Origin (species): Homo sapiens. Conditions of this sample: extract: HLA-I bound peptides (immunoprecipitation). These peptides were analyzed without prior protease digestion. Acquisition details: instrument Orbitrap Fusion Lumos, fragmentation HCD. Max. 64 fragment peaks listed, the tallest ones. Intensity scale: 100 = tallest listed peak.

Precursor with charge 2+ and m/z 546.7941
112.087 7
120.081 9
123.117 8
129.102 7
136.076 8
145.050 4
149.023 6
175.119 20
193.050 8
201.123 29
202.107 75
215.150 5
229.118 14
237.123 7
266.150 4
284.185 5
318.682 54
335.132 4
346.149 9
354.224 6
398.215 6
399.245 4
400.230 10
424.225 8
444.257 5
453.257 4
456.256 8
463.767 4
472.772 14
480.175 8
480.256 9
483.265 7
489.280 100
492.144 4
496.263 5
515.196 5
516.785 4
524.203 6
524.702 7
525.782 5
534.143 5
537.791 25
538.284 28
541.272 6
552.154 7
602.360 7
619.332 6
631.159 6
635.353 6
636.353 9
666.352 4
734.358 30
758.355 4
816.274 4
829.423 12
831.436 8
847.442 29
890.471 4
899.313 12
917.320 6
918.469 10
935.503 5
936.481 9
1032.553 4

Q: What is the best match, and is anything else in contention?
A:
1. DLIDRAFSR (confidence 0.99)

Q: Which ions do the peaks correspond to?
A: 112.09 is imm R-NH3, 120.08 is imm F, 175.12 is y(1), 201.12 is a(2), 229.12 is b(2), 318.68 is y(5)++, 424.23 is y(7)-NH3++, 456.26 is IDRA internal, 480.26 is y(4), 489.28 is y(8)++, 537.79 is precursor-H2O++, 538.28 is precursor-NH3++, 619.33 is y(5)-NH3, 636.35 is y(5), 666.35 is b(6)-H2O, 734.36 is y(6)-NH3, 831.44 is b(7), 847.44 is y(7)-NH3, 890.47 is a(8), 918.47 is b(8)